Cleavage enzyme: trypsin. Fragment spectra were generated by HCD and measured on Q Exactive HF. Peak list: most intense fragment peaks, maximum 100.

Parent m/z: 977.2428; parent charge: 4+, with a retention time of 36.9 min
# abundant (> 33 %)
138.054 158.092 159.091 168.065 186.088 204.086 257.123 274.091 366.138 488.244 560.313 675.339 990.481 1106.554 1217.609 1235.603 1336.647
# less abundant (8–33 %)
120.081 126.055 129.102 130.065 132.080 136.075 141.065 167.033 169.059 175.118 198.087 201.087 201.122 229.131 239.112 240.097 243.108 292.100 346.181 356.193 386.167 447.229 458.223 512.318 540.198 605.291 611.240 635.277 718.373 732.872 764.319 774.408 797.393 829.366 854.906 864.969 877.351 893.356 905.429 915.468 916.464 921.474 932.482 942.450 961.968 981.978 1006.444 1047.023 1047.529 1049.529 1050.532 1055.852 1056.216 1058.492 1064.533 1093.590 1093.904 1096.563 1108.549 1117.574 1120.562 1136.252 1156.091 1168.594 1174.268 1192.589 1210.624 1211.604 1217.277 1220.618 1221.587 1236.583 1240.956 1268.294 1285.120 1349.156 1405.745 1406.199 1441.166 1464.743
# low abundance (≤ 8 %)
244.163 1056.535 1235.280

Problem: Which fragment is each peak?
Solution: 175.118: y1 +R, 346.181: y3 +GN, 447.229: y4 +T, 560.313: y5 +L, 675.339: y6 +D, 774.408: y7 +V, 921.474: y8 +F, 1049.529: y9 +Q, 1106.554: y10 +G, 1235.603: y11 +E, 1336.647: y12 +T, 1464.743: y13 +K, 732.872: y13^2, 797.393: y14^2 +E, 854.906: y15^2 +D, 905.429: y16^2 +T, 961.968: y17^2 +I, 990.481: y18^2 +G, 1047.023: y19^2 +L, 1120.562: y20^2 +F, 1285.120: y23^2 +EEA, 1349.156: y24^2 +K, 1136.252: y31^3, 1174.268: y32^3 +N, 1217.277: y33^3 +E, 1240.956: y34^3 +A, 186.088: b2 +NA, 257.123: b3 +A, 386.167: b4 +E, 981.978: y18-17^2, 1211.604: y22-18^2, 169.059: b2-17, 239.112: b3-18, 240.097: b3-17, 540.198: b6-17, 611.240: b7-17, 1192.589: b12-17, 158.092: a2, 229.131: a3, 201.087: internal AE, 243.108: internal QN, 356.193: internal IQN, 458.223: internal KEEA, 120.081: F immonium, 1047.529: y19^2 iso1, 1217.609: y33^3 iso1

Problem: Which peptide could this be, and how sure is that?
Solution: NAAENGAIQNLIKEEAFLGITDEKTEGQFVDLTGNR (firm)

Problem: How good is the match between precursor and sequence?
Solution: Using the theoretical m/z of 977.2433, one obtains an error of -0.6 ppm.